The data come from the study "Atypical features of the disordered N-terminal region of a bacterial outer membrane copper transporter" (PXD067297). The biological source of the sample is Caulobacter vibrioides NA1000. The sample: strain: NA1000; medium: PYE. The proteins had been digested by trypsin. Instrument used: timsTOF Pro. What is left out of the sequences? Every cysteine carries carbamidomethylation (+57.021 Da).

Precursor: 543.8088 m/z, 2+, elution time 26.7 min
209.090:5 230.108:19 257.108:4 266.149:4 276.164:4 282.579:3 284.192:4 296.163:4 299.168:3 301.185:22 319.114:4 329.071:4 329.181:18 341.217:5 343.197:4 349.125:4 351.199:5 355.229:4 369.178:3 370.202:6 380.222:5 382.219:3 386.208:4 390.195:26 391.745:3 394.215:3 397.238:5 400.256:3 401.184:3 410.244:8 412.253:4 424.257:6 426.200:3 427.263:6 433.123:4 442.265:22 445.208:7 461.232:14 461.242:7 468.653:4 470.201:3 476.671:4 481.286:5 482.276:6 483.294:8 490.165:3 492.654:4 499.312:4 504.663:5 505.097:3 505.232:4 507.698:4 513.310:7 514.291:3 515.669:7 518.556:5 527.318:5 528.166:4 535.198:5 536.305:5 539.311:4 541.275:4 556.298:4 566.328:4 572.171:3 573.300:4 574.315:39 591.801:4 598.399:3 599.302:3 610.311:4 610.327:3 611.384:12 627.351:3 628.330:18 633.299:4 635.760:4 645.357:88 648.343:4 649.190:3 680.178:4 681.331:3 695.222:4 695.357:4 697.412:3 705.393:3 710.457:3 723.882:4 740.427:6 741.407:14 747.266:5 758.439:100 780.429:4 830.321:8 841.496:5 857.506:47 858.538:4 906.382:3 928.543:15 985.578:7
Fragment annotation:
- 390.195: y3
- 461.232: y4
- 574.315: y5
- 645.357: y6
- 758.439: y7
- 857.506: y8
- 928.543: y9
- 985.578: y10
- 329.181: b4
- 442.265: b5
- 513.310: b6
- 697.412: b8
- 556.298: y5-H2O
- 627.351: y6-H2O
- 628.330: y6-NH3
- 740.427: y7-H2O
- 741.407: y7-NH3
- 424.257: b5-H2O
- 301.185: a4
- 299.168: internal-LAN
- 341.217: internal-GAVI
- 427.263: internal-LANK
Matches:
1. TGAVIALANKE, 99%
Modifications: none | Molecular formula: C47H83N13O16 | Calculated monoisotopic mass: 1085.6081 Da | Precursor error: -4.6 ppm | Bonds covered: 8 of 10 | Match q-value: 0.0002 | Source protein: 1-deoxy-D-xylulose 5-phosphate reductoisomerase (dxr, B8GWR7) | Position in protein: 119-129 | Measured neutral mass: 1085.603 Da | Specificity: one end was not made by the enzyme | Order not shown by the fragments: N9-E11